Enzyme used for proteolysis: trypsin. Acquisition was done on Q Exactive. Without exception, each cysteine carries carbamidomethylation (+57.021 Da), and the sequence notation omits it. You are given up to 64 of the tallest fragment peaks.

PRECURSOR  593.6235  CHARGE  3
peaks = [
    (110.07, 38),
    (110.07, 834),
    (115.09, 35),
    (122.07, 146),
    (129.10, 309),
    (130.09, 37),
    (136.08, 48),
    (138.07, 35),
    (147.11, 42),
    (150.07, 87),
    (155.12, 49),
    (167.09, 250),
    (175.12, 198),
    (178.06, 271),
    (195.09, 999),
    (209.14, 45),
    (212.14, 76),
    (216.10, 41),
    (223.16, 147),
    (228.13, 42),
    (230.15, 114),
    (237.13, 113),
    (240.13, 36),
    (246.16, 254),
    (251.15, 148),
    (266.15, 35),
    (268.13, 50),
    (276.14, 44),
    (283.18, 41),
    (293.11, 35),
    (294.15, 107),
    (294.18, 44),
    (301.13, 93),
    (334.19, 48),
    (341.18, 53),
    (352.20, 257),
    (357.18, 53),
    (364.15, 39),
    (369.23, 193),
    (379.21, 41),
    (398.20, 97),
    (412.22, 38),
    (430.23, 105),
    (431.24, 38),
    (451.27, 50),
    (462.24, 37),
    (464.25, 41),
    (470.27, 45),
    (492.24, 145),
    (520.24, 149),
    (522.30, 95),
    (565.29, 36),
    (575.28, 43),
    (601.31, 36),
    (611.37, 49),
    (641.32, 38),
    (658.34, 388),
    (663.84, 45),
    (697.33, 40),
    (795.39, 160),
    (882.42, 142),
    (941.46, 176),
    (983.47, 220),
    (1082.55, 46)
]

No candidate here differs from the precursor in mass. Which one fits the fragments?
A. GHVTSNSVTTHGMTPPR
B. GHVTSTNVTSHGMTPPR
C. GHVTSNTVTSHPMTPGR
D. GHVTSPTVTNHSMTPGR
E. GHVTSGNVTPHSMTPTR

GHVTSTNVTSHGMTPPR (B). b and y ion matches: 9 for A, 14 for B, 11 for C, 3 for D and 3 for E.

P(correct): 0.99
Explained peaks: 175.12 y1+; 369.23 y3+; 470.27 y4+; 601.31 y5+; 658.34 y6+; 795.39 y7+; 398.20 y7++; 882.42 y8+; 983.47 y9+; 492.24 y9++; 1082.55 y10+; 195.09 b2+; 294.15 b3+; 697.33 b7+; 352.20 y3-NH3+; 276.14 b3-H2O+; 167.09 a2+; 209.14 int. HV-CO; 216.10 int. TN; 237.13 int. HV; 110.07 immonium H